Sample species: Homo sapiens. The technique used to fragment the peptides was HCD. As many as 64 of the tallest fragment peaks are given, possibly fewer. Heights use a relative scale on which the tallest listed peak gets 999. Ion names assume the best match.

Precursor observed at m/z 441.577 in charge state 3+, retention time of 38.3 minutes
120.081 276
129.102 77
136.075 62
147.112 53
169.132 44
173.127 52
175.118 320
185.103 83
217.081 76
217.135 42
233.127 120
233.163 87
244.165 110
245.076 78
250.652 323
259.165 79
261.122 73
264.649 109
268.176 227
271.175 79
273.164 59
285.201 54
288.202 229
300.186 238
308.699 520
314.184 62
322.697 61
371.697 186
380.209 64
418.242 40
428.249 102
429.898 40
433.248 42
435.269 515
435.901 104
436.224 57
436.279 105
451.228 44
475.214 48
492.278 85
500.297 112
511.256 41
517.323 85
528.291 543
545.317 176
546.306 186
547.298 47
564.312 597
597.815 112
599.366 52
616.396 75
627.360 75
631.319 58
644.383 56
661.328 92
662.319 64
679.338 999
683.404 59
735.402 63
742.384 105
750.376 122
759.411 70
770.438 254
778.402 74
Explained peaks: 175.12 y1, 288.20 y2, 435.27 y3, 564.31 y4, 679.34 y5, 778.40 y6, 597.82 y9++, 285.20 b2, 545.32 b4, 273.16 b4++, 644.38 b5, 322.70 b5++, 759.41 b6, 380.21 b6++, 271.18 y2-NH3, 418.24 y3-NH3, 546.31 y4-H2O, 661.33 y5-H2O, 511.26 y8-NH3++, 268.18 b2-NH3, 528.29 b4-NH3, 264.65 b4-NH3++, 627.36 b5-NH3, 314.18 b5-NH3++, 742.38 b6-NH3, 371.70 b6-NH3++, 517.32 a4, 435.90 parent-NH3+++, 217.08 internal-DE-CO, 233.13 internal-PY-CO, 245.08 internal-DE, 261.12 internal-PY, 475.21 internal-PYVD, 120.08 imm. F, 136.08 imm. Y
Putative peptide: KRPYVDEFLR
Chance of being right: 0.99
Matched intensity: 66%; Backbone bonds with an ion: 8 of 9; Source protein: Carboxy-terminal domain RNA polymerase II polypeptide A small phosphatase 2 (CTDSP2, O14595); Protein positions: 142-151; Taxon: Homo sapiens